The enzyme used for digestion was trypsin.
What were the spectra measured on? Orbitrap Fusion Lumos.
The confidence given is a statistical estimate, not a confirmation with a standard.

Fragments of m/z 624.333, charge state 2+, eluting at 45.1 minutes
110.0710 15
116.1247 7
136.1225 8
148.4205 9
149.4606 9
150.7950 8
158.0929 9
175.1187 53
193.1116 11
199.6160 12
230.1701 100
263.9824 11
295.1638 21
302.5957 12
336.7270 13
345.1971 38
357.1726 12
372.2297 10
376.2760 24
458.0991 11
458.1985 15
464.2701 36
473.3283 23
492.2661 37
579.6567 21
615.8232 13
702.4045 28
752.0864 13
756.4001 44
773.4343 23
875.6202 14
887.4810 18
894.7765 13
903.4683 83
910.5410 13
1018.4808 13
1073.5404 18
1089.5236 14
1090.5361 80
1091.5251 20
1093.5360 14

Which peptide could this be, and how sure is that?
[+229.1629]-DFPIANGER - high, 99%

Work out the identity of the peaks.
y1-NH3 = 158.0929, y1 = 175.1187, tag ion = 230.1701, b1 = 345.1971, y4-NH3 = 458.1985, a2 = 464.2701, b2 = 492.2661, precursor-NH3^2+ = 615.8232, b4 = 702.4045, y7 = 756.4001, b5 = 773.4343, b6 = 887.4810, y8 = 903.4683, b8 = 1073.5404

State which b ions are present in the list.
b1, b2, b4, b5, b6 and b8.